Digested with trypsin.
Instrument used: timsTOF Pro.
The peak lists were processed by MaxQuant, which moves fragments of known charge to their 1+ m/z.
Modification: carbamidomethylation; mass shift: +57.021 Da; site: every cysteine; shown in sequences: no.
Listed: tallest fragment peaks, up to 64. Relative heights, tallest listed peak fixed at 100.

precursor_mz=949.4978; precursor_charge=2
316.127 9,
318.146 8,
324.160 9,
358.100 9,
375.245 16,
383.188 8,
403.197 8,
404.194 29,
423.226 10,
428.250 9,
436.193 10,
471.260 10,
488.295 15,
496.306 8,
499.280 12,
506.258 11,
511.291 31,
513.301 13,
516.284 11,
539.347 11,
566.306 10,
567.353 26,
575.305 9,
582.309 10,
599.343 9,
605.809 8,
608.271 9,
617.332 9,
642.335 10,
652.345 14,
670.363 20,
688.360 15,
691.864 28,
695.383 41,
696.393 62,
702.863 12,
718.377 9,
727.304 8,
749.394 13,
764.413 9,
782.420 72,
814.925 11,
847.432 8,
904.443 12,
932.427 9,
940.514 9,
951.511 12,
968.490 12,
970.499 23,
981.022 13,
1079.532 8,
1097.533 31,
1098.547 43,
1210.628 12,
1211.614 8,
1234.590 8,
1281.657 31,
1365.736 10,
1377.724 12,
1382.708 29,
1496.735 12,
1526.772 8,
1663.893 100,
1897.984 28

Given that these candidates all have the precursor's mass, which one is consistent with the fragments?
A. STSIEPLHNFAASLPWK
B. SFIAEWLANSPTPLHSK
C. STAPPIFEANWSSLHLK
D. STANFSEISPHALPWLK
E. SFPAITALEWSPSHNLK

It is E, SFPAITALEWSPSHNLK. Count of matched b and y ions: 0 for A, 2 for B, 0 for C, 1 for D and 15 for E.

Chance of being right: 0.99
Peaks accounted for: 316.127 is internal EW, 403.197 is b4, 436.193 is internal PSHN, 511.291 is y4, 516.284 is b5, 567.353 is internal PAITAL, 605.809 is y10(2+), 617.332 is b6, 670.363 is b7-18, 688.360 is b7, 691.864 is y12(2+), 695.383 is y6, 764.413 is y7-18, 782.420 is y7, 968.490 is y8, 1079.532 is y9-18, 1097.533 is y9, 1098.547 is b10-18, 1210.628 is y10, 1281.657 is y11, 1382.708 is y12, 1663.893 is y15, 1897.984 is precursor